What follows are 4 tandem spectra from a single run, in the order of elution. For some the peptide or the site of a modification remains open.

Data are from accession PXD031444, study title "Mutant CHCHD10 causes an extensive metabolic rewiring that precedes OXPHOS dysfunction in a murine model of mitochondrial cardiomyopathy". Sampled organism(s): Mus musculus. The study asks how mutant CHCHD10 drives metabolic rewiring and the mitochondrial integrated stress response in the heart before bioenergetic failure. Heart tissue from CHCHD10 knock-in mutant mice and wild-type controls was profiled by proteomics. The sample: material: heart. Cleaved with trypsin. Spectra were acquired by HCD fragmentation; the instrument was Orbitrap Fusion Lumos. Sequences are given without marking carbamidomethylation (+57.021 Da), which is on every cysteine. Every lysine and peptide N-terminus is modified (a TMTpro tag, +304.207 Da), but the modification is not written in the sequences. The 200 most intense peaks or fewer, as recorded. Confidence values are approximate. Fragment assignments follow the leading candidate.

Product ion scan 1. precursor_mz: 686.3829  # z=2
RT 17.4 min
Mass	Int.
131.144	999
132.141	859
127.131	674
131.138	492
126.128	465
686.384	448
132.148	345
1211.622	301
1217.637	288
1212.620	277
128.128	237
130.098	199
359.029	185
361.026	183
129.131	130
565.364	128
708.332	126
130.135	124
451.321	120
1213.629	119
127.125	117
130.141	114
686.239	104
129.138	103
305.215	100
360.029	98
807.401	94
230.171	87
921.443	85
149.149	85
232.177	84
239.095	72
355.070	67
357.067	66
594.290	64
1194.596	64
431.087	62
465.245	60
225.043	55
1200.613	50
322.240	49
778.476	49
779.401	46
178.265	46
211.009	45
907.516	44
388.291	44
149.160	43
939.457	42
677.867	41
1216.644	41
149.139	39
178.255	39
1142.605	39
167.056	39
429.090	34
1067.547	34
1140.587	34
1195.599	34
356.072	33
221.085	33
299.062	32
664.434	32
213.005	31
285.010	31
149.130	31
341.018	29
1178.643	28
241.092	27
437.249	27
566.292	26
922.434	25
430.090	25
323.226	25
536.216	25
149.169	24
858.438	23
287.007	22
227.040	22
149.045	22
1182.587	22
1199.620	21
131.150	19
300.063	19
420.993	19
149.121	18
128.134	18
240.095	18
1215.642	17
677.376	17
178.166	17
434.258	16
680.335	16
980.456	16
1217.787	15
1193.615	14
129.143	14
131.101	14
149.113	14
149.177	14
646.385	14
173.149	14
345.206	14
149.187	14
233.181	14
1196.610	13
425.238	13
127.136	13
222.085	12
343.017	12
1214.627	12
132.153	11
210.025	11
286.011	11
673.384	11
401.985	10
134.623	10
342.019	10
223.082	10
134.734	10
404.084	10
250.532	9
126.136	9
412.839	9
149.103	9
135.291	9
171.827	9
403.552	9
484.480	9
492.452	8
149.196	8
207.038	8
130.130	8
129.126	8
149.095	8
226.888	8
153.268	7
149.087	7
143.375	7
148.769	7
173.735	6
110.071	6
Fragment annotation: none
Assignment: no confident match
Precursor neutral mass: 1370.751 Da

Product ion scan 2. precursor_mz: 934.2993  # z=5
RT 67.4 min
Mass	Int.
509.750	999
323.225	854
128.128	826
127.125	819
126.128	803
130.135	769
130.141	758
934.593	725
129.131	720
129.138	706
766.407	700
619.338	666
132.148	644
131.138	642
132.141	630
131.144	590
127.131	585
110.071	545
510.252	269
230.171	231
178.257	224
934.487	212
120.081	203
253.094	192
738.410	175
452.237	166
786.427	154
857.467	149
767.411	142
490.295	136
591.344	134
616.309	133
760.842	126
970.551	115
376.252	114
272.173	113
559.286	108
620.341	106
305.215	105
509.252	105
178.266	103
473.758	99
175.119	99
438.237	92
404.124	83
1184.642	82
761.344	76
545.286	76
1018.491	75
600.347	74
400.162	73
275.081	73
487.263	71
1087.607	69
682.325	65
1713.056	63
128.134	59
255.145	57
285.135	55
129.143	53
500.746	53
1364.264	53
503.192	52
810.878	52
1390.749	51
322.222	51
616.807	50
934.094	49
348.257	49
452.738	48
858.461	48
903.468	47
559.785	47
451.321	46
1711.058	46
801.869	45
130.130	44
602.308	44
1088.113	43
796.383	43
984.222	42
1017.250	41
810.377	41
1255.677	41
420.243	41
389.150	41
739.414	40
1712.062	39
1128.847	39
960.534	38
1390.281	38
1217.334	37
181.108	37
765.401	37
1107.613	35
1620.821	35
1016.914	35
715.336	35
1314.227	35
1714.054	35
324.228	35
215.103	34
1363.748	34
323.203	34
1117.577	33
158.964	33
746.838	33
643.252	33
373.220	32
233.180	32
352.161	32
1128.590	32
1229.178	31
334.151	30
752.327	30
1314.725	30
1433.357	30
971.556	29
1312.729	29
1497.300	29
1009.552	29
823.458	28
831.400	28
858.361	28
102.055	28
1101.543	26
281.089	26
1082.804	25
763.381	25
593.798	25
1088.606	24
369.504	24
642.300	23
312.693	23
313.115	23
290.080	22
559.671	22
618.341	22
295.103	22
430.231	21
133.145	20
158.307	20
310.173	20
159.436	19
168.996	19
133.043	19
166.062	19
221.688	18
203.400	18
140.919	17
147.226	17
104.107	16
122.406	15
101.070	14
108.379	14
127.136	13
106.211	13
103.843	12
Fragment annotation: none
Assignment: not identified
Precursor neutral mass: 4666.460 Da

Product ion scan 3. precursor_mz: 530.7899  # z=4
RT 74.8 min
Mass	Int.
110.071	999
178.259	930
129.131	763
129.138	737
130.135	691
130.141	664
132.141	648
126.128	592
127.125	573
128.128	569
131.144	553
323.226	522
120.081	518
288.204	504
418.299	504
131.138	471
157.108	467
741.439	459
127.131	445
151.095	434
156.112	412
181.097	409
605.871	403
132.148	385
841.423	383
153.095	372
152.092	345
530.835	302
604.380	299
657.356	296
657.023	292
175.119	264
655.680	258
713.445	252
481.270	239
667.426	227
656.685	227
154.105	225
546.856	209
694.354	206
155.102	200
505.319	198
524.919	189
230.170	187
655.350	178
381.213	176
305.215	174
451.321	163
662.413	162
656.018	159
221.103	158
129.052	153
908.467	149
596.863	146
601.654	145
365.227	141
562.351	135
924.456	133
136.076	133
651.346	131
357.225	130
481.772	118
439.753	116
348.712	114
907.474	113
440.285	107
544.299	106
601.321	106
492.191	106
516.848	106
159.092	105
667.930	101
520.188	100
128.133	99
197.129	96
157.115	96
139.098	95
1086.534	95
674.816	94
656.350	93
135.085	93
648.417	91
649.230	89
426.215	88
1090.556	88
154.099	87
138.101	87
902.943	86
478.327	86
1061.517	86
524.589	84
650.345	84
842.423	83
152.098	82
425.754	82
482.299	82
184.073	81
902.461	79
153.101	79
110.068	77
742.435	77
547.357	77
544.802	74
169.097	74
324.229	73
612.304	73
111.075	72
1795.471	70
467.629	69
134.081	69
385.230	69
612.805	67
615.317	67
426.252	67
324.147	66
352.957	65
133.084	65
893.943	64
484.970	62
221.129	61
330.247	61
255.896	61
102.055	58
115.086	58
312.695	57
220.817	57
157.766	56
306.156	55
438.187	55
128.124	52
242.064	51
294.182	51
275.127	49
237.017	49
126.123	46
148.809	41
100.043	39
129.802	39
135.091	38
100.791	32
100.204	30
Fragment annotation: none
Assignment: unidentified
Precursor neutral mass: 2119.130 Da

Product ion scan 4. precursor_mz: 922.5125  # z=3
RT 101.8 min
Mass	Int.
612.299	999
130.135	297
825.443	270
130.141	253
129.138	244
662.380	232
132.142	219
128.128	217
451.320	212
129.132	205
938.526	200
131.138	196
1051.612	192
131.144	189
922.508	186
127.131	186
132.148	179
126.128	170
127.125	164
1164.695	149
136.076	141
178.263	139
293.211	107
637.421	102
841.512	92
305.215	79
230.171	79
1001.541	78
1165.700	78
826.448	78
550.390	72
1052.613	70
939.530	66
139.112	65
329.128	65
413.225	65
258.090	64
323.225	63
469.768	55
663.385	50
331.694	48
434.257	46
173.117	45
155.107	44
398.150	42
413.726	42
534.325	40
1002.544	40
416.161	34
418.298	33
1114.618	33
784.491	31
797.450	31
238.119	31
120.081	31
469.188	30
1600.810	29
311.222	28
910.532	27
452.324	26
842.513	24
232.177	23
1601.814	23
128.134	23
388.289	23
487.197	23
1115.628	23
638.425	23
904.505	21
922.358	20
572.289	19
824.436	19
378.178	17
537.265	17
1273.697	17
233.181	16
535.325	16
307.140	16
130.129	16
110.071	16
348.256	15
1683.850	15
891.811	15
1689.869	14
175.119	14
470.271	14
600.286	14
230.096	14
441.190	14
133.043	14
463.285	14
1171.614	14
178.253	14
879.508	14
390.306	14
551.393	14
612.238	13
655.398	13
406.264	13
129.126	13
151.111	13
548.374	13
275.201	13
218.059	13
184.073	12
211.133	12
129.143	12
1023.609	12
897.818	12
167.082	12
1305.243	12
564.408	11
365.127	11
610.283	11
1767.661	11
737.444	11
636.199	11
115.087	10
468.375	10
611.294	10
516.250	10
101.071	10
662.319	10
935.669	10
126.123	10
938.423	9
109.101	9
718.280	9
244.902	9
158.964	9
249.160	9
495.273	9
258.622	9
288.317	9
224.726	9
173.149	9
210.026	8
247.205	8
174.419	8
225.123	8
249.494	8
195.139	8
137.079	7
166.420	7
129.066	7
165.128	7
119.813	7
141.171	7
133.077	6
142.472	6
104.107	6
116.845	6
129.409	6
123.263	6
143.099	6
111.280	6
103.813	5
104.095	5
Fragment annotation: none
Assignment: no confident match
Precursor neutral mass: 2764.516 Da
Seems to contain ions of: TGAQYILLPCASALCGFSVK, 3+, precursor 922.17. Ions: 451.32 -> y1 | 463.29 -> b2 | 550.39 -> y2 | 637.42 -> y3 | 662.38 -> b4 | 784.49 -> y4 | 825.44 -> b5 | 841.51 -> y5 | 938.53 -> b6 | 1001.54 -> y6 | 1051.61 -> b7 | 1114.62 -> y7 | 1164.70 -> b8 | 1600.81 -> y12